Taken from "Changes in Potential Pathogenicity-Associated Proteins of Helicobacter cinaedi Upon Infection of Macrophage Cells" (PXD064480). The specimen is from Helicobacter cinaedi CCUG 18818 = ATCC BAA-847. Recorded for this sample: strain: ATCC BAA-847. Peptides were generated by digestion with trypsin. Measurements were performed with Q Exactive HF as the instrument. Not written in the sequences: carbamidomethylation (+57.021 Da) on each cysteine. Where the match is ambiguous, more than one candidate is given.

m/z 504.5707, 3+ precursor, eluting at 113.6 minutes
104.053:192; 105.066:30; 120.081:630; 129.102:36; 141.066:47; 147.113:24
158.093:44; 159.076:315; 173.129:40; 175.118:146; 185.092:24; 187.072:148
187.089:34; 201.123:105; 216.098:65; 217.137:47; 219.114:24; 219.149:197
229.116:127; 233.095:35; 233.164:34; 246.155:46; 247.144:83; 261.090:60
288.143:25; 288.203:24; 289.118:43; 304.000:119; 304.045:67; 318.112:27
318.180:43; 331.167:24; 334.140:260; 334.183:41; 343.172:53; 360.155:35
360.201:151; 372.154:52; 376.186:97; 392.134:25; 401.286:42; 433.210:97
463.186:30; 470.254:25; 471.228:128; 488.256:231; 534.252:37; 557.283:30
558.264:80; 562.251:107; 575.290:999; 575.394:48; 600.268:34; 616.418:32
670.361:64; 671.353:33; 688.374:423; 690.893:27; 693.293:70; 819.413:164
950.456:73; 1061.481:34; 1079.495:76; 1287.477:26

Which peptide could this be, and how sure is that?
DAFVEMMLSQNAR, confident

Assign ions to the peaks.
575.29 = y5; 120.08 = Imm-F; 688.37 = y6; 159.08 = a2; 334.14 = b3; 488.26 = y4; 219.15 = internal FV-28; 104.05 = Imm-M; 819.41 = y7; 360.20 = y3; 187.07 = b2; 175.12 = y1; 471.23 = y4-17; 229.12 = internal VE; 562.25 = b5; 201.12 = internal LS; 376.19 = internal FVE; 433.21 = b4; 247.14 = internal FV; 558.26 = y5-17; 1079.50 = y9; 950.46 = y8; 693.29 = b6; 216.10 = internal SQ; 670.36 = y6-18; 261.09 = internal EM; 343.17 = y3-17; 246.16 = y2; 158.09 = y1-17; 318.18 = internal AFV; 173.13 = internal LS-28; 534.25 = a5; 233.10 = internal EM-28; 1061.48 = y9-18; 671.35 = y6-17; 557.28 = y5-18; 288.14 = y5^2; 219.11 = internal AF

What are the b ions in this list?
b2, b3, b4, b5 and b6.

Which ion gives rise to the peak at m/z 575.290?
The ion observed at m/z 575.290 is y5. It represents the last 5 residues (SQNAR), charge 1+.

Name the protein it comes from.
Phosphate ABC transporter substrate-binding protein (HCBAA847_0507, A0AAI8QGH7), residues 229 to 241.